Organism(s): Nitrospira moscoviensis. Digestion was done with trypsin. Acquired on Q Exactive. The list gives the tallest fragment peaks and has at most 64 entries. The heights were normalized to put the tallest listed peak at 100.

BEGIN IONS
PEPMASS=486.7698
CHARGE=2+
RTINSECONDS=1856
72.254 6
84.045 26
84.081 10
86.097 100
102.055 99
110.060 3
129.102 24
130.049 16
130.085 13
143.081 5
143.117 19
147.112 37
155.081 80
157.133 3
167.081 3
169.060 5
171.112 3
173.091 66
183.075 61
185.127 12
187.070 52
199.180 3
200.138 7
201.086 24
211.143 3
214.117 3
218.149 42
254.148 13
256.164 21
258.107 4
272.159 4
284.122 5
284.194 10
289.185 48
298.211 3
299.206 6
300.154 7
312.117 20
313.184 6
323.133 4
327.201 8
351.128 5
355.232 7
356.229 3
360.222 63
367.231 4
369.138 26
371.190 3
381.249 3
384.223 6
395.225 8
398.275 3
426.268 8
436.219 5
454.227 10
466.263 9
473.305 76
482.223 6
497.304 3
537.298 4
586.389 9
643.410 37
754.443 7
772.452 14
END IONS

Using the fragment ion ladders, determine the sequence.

A neutral mass of 971.525 Da follows from the precursor at m/z 486.7698 with charge 2+.

y series from the C-terminal end, starting value H2O + H+ (19.018):
y1 147.112: +128.094 = K
y2 218.149: +71.037 = A
y3 289.185: +71.036 = A
y4 360.222: +71.037 = A
y5 473.305: +113.083 = L/I
y6 586.389: +113.084 = L/I
y7 643.410: +57.021 = G
y8 772.452: +129.042 = E
MH+ - last y ion: 200.08 = a gap (could be A + E, or C + P, in either order)

Sequence with mass gaps: {200.08}EGLLAAAK. Read L as L or I.

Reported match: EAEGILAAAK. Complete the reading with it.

EA accounts for the 200.08 gap (calc. 200.080).
Calculated mass 971.529 Da; observed 971.525 Da.

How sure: 99%
Peak assignments: 86.097: immonium L/I; 102.055: a1; 473.305: y5; 173.091: a2; 360.222: y4; 183.075: b2-H2O; 187.070: internal-EG; 289.185: y3; 218.149: y2; 147.112: y1; 643.410: y7; 84.045: immonium E-H2O; 369.138: b4-H2O; 129.102: y1-H2O; 201.086: b2; 256.164: internal-LAA; 312.117: b3-H2O; 143.117: internal-GI-CO; 772.452: y8; 130.085: y1-NH3; 185.127: internal-LA; 284.194: internal-GIL; 84.081: immonium K-NH3; 586.389: y6; 327.201: internal-LAAA; 754.443: y8-H2O; 200.138: y2-H2O; 355.232: internal-GILA; 300.154: internal-EGI; 482.223: b5-H2O; 169.060: internal-EG-H2O; 143.081: internal-AA; 258.107: internal-AEG; 272.159: y3-NH3; 214.117: internal-AAA; 171.112: internal-GI; 371.190: internal-AEGI; 157.133: internal-LA-CO; 298.211: internal-ILA